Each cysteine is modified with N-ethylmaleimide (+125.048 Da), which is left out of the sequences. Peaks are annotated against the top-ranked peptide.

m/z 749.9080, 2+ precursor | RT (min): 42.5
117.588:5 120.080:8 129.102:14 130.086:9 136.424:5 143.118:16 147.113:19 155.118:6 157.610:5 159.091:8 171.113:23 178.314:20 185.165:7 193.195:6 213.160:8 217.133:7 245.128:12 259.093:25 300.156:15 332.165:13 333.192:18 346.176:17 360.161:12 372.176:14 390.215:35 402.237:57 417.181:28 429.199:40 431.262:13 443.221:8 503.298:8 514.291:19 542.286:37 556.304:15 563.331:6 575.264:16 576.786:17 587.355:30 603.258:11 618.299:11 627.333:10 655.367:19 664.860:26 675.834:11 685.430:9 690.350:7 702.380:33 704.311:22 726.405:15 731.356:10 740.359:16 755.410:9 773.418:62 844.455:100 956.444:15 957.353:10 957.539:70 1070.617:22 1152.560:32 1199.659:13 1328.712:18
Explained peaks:
147.113,y1 +K
402.237,y4 +PTG
587.355,y6 +GK
702.380,y7 +D
773.418,y8 +A
844.455,y9 +A
957.539,y10 +L
1070.617,y11 +L
1199.659,y12 +E
1328.712,y13 +E
664.860,y13^2
171.113,b2 +AV
300.156,b3 +E
429.199,b4 +E
542.286,b5 +L
655.367,b6 +L
726.405,b7 +A
129.102,y1-H2O
130.086,y1-NH3
755.410,y8-H2O
143.118,a2
514.291,a5
259.093,internal EE
372.176,internal EEL
Possible sequences:
#1 AVEELLAADGKPTGK 99%
Elemental formula: C65H111N17O23; Share of listed intensity explained: 60%; Bond coverage: 10 of 14; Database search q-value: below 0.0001; Species: Rhodotorula toruloides; Peptide ends: one end was not made by the enzyme

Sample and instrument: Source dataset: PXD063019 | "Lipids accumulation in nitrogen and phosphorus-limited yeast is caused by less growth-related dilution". The study covers Yarrowia lipolytica and Rhodotorula toruloides. Recorded for this sample: strain: IFO0880; material: cells; method: label-free data-dependent acquisition, Orbitrap Fusion Lumos. Proteolytic enzyme: trypsin. Acquired with HCD fragmentation.